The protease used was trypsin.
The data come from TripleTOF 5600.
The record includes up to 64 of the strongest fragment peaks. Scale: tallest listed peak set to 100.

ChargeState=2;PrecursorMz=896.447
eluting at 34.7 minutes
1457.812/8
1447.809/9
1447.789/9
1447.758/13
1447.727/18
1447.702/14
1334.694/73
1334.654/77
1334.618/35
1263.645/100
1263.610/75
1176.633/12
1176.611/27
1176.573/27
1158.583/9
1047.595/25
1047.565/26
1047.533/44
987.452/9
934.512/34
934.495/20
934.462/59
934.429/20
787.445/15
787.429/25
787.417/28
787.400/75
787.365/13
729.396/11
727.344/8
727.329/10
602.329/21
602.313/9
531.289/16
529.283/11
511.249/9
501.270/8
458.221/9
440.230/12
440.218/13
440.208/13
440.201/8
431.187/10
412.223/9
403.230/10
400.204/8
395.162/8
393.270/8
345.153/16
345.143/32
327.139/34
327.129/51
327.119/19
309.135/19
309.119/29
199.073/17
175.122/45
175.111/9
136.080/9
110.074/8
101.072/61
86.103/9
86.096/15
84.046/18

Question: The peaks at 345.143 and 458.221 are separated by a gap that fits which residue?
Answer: Observed difference: 113.078. Matching residue: leucine or isoleucine (L/I). Residue mass: 113.084.

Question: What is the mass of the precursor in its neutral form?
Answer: 1790.879 Da, where the mass equals 2 times (m/z − 1.00728).

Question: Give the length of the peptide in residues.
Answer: Peptide length = 16 residues.

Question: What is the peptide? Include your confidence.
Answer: ESQLASELFGQAQLDR
Estimated probability: 99%
Alternative assignments: nothing close

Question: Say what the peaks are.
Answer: Imm-E-H2O = 84.046; Imm-L/I = 86.096; Imm-Q = 101.072; y(1) = 175.122; b(2)-H2O = 199.073; b(3)-H2O = 327.129; b(3) = 345.143; y(3) = 403.230; b(4)-H2O = 440.218; b(4) = 458.221; b(5)-H2O = 511.249; y(4) = 531.289; y(5) = 602.329; b(7)-H2O = 727.329; y(7) = 787.400; y(8) = 934.462; y(9) = 1047.565; y(10)-H2O = 1158.583; y(10) = 1176.611; y(11) = 1263.645; y(12) = 1334.654; y(13) = 1447.758

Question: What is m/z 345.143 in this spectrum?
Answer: Peak at m/z 345.143, assigned b(3): the first 3 residues (ESQ), charge 1+.

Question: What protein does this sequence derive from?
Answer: Glutamate synthase [NADPH] large chain (EC) (SGL43_01120, A0ABM9GRP8), residues 263 to 278.

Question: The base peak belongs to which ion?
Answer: The ion observed at m/z 1263.645 is y(11). It represents the last 11 residues (SELFGQAQLDR), charge 1+.

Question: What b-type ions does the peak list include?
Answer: b3 and b4.